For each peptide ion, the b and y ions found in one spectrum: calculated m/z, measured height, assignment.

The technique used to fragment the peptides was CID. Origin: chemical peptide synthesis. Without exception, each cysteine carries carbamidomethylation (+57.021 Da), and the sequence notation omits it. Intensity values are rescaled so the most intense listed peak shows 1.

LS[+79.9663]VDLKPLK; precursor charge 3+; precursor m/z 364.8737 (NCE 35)
299.718|1.000 = y_5^2+
495.185|0.230 = b_4
357.250|0.100 = y_3
490.265|0.060 = y_8^2+
406.766|0.040 = y_7^2+
147.113|0.010 = y_1
243.176|0.010 = y_4^2+
281.090|0.010 = b_2

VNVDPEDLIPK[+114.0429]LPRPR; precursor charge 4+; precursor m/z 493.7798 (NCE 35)
489.304|1.000 = y_7^2+
882.420|0.710 = b_8
587.000|0.510 = y_14^3+
326.538|0.460 = y_7^3+
553.977|0.350 = y_13^3+
769.336|0.240 = b_7
545.846|0.230 = y_8^2+
625.015|0.200 = y_15^3+
525.326|0.180 = y_4
440.777|0.160 = y_6^2+
659.901|0.150 = y_10^2+
364.233|0.130 = y_8^3+
428.273|0.130 = y_3
214.119|0.110 = b_2
638.410|0.110 = y_5
272.172|0.100 = y_2
772.920|0.090 = b_13^2+
602.388|0.080 = y_9^2+
654.309|0.060 = b_6
313.187|0.050 = b_3
401.928|0.050 = y_9^3+
600.000|0.040 = b_15^3+
667.851|0.040 = b_11^2+
213.475|0.030 = y_5^3+
175.119|0.020 = y_1
294.187|0.020 = y_6^3+
830.462|0.020 = y_13^2+
995.504|0.020 = b_9
724.393|0.010 = b_12^2+

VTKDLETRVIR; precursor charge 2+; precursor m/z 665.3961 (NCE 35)
444.245|1.000 = b_4
1155.673|0.300 = b_10
644.420|0.270 = y_5
886.547|0.140 = y_7
322.714|0.120 = y_5^2+
565.338|0.120 = y_9^2+
501.291|0.110 = y_8^2+
615.862|0.110 = y_10^2+
557.329|0.080 = b_5
387.271|0.070 = y_3
943.521|0.070 = b_8
686.372|0.060 = b_6
1042.589|0.050 = b_9
1001.574|0.040 = y_8
288.203|0.030 = y_2
472.264|0.030 = b_8^2+
578.340|0.030 = b_10^2+
773.463|0.030 = y_6
201.123|0.010 = b_2
329.218|0.010 = b_3
521.798|0.010 = b_9^2+
1129.669|0.010 = y_9

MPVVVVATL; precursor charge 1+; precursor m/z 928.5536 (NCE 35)
696.411|1.000 = b_7
625.374|0.729 = b_6
797.459|0.459 = b_8
526.306|0.446 = b_5
427.237|0.122 = b_4
502.324|0.081 = y_5
601.392|0.081 = y_6
328.169|0.027 = b_3
700.460|0.014 = y_7

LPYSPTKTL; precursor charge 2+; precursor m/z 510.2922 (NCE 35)
453.750|1.000 = y_8^2+
444.745|0.600 = b_8^2+
559.345|0.320 = y_5
787.435|0.310 = b_7
809.440|0.290 = y_7
646.377|0.230 = y_6
233.150|0.150 = y_2
461.239|0.140 = b_4
211.144|0.090 = b_2
374.207|0.090 = b_3
888.483|0.090 = b_8
906.493|0.080 = y_8
405.224|0.060 = y_7^2+
280.176|0.040 = y_5^2+
462.292|0.040 = y_4
659.340|0.040 = b_6
361.245|0.030 = y_3
394.221|0.010 = b_7^2+

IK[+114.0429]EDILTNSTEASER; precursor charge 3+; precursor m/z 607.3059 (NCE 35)
564.798|1.000 = b_9^2+
591.273|0.950 = y_5
462.231|0.870 = y_4
692.321|0.850 = y_6
826.467|0.850 = b_6
464.261|0.720 = b_7^2+
497.725|0.690 = y_9^2+
713.383|0.670 = b_5
391.194|0.610 = y_3
715.362|0.500 = b_12^2+
679.844|0.470 = b_11^2+
779.353|0.390 = y_7
893.396|0.350 = y_8
521.282|0.330 = b_8^2+
447.202|0.300 = y_8^2+
413.737|0.290 = b_6^2+
927.515|0.270 = b_7
554.267|0.180 = y_10^2+
758.878|0.170 = b_13^2+
853.913|0.170 = y_14^2+
304.162|0.150 = y_2
600.299|0.150 = b_4
994.444|0.110 = y_9
1041.557|0.110 = b_8
356.229|0.100 = b_2
485.272|0.080 = b_3
615.322|0.080 = b_10^2+
732.844|0.070 = y_13^2+
243.140|0.050 = b_3^2+
346.664|0.050 = y_6^2+
823.399|0.050 = b_14^2+
175.119|0.030 = y_1
300.653|0.030 = b_4^2+
390.180|0.030 = y_7^2+
296.140|0.020 = y_5^2+
357.195|0.020 = b_5^2+
668.323|0.020 = y_12^2+
1128.589|0.020 = b_9

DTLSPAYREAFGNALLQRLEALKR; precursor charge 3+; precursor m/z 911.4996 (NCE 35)
1279.690|1.000 = b_23^2+
1123.582|0.296 = b_20^2+
850.502|0.136 = y_15^2+
487.335|0.114 = y_4
1110.124|0.091 = y_19^2+
729.462|0.068 = y_6
1002.518|0.068 = b_18^2+
1159.100|0.068 = b_21^2+
1202.166|0.068 = y_21^2+
741.449|0.045 = y_13^2+
814.983|0.045 = y_14^2+
885.563|0.045 = y_7
1033.495|0.045 = b_9
1158.650|0.045 = y_20^2+
1215.642|0.045 = b_22^2+
747.355|0.023 = b_14^2+
915.023|0.023 = y_16^2+

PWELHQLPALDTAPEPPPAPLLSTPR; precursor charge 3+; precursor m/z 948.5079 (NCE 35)
573.336|1.000 = y_5
686.420|0.380 = y_6
849.928|0.370 = b_15^2+
1371.763|0.350 = y_13
1145.668|0.320 = y_11
1472.753|0.290 = b_13
524.811|0.170 = y_10^2+
736.880|0.150 = b_13^2+
904.468|0.140 = b_7
1698.849|0.110 = b_15
922.002|0.090 = y_18^2+
1048.615|0.090 = y_10
1373.732|0.090 = y_25^2+
721.904|0.080 = y_14^2+
898.454|0.070 = b_16^2+
1192.636|0.070 = b_22^2+
1300.668|0.070 = b_11
701.362|0.060 = b_12^2+
783.472|0.060 = y_7
1031.026|0.060 = b_19^2+
1185.641|0.060 = b_10
1274.710|0.060 = y_12
829.941|0.050 = y_16^2+
886.483|0.050 = y_17^2+
1136.094|0.050 = b_21^2+
650.838|0.040 = b_11^2+
785.407|0.040 = b_14^2+
1072.557|0.040 = b_9
1091.099|0.040 = y_21^2+
1216.171|0.040 = y_23^2+
1236.152|0.040 = b_23^2+
460.251|0.030 = y_4
476.285|0.030 = y_9^2+
772.428|0.030 = y_15^2+
1027.070|0.030 = y_20^2+
1401.716|0.030 = b_12
392.240|0.020 = y_7^2+
413.182|0.020 = b_3
526.266|0.020 = b_4
593.324|0.020 = b_10^2+
663.325|0.020 = b_5
791.383|0.020 = b_6
854.509|0.020 = y_8
951.562|0.020 = y_9
970.528|0.020 = y_19^2+
1001.520|0.020 = b_8
1079.552|0.020 = b_20^2+
1159.629|0.020 = y_22^2+
1286.676|0.020 = b_24^2+
1335.202|0.020 = b_25^2+
536.782|0.010 = b_9^2+
637.859|0.010 = y_12^2+
1280.692|0.010 = y_24^2+
1442.800|0.010 = y_14